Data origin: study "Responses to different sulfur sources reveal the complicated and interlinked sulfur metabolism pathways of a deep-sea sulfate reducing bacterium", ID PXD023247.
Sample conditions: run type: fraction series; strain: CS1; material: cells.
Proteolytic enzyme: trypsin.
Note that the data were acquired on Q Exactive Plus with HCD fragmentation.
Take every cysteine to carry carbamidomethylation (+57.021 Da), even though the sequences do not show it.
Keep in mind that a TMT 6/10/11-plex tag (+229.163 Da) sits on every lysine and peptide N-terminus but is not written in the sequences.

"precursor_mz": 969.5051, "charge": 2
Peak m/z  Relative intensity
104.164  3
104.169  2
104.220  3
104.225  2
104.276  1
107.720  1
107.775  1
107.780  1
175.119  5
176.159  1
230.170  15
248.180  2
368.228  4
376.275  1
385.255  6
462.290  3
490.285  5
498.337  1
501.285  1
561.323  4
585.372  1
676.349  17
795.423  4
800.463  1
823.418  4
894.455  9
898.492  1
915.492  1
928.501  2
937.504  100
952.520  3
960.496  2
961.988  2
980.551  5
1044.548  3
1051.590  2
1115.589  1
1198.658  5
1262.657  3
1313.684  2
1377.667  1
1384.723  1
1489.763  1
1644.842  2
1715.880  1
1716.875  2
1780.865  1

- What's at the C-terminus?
  That is arginine (R).

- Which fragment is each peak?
  175.119 = y1+ +R, 385.255 = y3+ +PL, 498.337 = y4+ +I, 585.372 = y5+ +S, 800.463 = y8+ +GGT, 1044.548 = y10+ +PM[Oxidation], 1115.589 = y11+ +A, 1262.657 = y12+ +F, 490.285 = b2+ +PY, 561.323 = b3+ +A, 676.349 = b4+ +D, 823.418 = b5+ +F, 894.455 = b6+ +A, 368.228 = y3-NH3+, 980.551 = y10-CH4SO+, 1051.590 = y11-CH4SO+, 1198.658 = y12-CH4SO+, 1313.684 = y13-CH4SO+, 1384.723 = y14-CH4SO+, 462.290 = a2+, 795.423 = a5+, 937.504 = precursor-CH4SO++, 960.496 = precursor-H2O++, 230.170 = intact tag

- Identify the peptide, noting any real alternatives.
  #1 PYADFAPM[Oxidation]GGTSIPLR (98%)

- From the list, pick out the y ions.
  y1, y3, y4, y5, y8, y10, y11 and y12.